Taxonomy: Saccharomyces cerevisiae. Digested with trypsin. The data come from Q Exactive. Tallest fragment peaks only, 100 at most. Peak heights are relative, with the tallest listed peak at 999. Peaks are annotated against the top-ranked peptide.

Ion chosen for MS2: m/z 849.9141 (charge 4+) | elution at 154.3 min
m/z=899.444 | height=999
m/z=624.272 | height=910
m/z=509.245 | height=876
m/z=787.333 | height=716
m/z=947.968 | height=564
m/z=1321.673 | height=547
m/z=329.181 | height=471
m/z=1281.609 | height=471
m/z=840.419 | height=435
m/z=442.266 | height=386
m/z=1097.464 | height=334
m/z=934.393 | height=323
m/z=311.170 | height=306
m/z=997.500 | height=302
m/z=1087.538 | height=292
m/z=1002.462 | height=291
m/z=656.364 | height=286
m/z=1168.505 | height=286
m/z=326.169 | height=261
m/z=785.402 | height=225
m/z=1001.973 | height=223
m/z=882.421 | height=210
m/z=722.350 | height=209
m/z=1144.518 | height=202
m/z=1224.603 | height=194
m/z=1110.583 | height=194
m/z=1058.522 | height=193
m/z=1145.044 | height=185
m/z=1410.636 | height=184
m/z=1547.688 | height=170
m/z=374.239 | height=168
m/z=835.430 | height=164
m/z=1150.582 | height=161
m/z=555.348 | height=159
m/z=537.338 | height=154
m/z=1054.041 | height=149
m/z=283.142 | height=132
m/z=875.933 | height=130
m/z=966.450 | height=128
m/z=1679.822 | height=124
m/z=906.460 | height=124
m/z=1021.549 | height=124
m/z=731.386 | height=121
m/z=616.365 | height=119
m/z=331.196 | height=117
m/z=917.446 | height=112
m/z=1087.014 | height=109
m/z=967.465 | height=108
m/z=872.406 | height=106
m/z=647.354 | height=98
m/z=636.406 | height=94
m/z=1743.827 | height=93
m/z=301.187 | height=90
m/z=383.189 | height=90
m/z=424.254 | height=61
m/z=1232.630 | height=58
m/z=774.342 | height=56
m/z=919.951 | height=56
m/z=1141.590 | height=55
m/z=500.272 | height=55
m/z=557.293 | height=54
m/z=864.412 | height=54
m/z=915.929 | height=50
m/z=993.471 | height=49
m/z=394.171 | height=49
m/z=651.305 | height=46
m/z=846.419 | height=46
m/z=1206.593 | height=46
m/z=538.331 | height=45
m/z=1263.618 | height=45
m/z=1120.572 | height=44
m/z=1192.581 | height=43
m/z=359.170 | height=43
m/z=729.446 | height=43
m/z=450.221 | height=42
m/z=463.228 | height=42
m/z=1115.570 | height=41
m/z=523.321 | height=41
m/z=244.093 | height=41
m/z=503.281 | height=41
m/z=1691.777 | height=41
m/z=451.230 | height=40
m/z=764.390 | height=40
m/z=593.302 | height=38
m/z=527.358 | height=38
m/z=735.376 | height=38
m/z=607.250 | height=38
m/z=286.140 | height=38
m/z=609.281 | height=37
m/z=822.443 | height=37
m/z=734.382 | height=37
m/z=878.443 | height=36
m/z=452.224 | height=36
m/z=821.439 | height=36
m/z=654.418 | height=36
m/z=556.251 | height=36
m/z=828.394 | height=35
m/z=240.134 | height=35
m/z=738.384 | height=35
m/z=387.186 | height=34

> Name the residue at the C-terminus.
Arginine, R.

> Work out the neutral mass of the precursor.
Neutral mass: 3395.627 Da; formula: (m/z − 1.00728) × 4.

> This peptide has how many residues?
The peptide is 30 residues long.

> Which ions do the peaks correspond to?
899.444: b8
624.272: y5
509.245: y4
787.333: y6
1281.609: b12
1097.464: y8
934.393: y7
656.364: b6
1168.505: y9
326.169: internal PLD
785.402: b7
1001.973: y17^2
882.421: b8-NH3
1144.518: y20^2
1224.603: b11
1058.522: b20^2
1410.636: y11
1547.688: y12
1150.582: b22^2
875.933: b17^2
966.450: y16^2
1087.014: y19^2
872.406: y14^2
1743.827: y14
383.189: internal PLDG
774.342: y12^2
1141.590: b22-H2O^2
500.272: b4
557.293: b5
915.929: y15^2
993.471: y17-NH3^2
394.171: y6^2
1206.593: b11-H2O
1263.618: b12-H2O
1192.581: y21-NH3^2
450.221: b8^2
463.228: internal PVHE
244.093: internal EN
451.230: internal HEIA
607.250: y5-NH3
286.140: internal GVE
452.224: y3
240.134: b2-H2O
387.186: b3

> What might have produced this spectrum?
KEELGVENPLDGIATSPVHEIAYFYN(+0.98)GYNR (very strong, 99%)

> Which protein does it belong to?
IML2-like protein YKR018C (YKR018C, P36114), residues 557 to 586.